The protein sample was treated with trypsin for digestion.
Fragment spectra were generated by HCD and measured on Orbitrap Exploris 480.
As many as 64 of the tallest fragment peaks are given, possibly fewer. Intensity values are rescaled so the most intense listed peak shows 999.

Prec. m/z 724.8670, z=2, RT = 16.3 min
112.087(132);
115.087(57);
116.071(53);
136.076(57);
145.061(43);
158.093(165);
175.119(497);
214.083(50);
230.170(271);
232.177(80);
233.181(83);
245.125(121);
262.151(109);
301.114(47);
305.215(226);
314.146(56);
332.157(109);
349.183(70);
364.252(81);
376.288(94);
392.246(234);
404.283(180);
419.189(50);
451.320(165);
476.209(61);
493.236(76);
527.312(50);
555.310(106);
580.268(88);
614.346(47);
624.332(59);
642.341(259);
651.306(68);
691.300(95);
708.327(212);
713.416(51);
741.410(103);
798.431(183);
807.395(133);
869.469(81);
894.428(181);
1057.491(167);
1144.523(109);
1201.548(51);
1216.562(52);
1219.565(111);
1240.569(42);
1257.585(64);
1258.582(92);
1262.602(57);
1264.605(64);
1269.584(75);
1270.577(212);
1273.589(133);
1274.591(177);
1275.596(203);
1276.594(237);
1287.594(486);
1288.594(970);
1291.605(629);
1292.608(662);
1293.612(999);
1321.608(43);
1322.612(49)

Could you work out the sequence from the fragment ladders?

The precursor's neutral mass is 1447.719 Da, given m/z 724.8670 and charge 2+.

y series, reading in from the C-terminus, initial value water plus a proton (19.018):
y1 175.119: +156.101 = R
y2 262.151: +87.032 = S
y3 349.183: +87.032 = S
y5 493.236: +144.053 = a gap that could be G + S
y6 580.268: +87.032 = S
y7 651.306: +71.038 = A
y8 708.327: +57.021 = G
y9 807.395: +99.068 = V
y10 894.428: +87.033 = S
y11 1057.491: +163.063 = Y
Interval from the last y ion to the full peptide (MH+): 391.24 = S with the terminal +304.21

b series, read from the N-terminus, beginning at a proton (1.007):
b1 392.246: +391.239 = S with the terminal +304.21
b2 555.310: +163.064 = Y
b3 642.341: +87.031 = S
b4 741.410: +99.069 = V
b5 798.431: +57.021 = G
b6 869.469: +71.038 = A

Result: [TMTpro]-SYSVGAS{144.053}SSR, incomplete where a mass is shown.

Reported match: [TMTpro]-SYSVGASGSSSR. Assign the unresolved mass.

GS weighs 144.053, for the gap of 144.053.
The whole peptide comes to 1447.723 Da, against 1447.719 measured.

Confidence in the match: 99%
Identified fragments: 112.087 = imm. R-NH3, 136.076 = imm. Y, 158.093 = y_1-NH3, 175.119 = y_1, 245.125 = y_2-NH3, 262.151 = y_2, 305.215 = tag ion, 332.157 = y_3-NH3, 349.183 = y_3, 364.252 = a_1, 392.246 = b_1, 419.189 = y_4-NH3, 476.209 = y_5-NH3, 493.236 = y_5, 527.312 = a_2, 555.310 = b_2, 580.268 = y_6, 614.346 = a_3, 624.332 = b_3-H2O, 642.341 = b_3, 651.306 = y_7, 691.300 = y_8-NH3, 708.327 = y_8, 713.416 = a_4, 741.410 = b_4, 798.431 = b_5, 807.395 = y_9, 869.469 = b_6, 894.428 = y_10, 1057.491 = y_11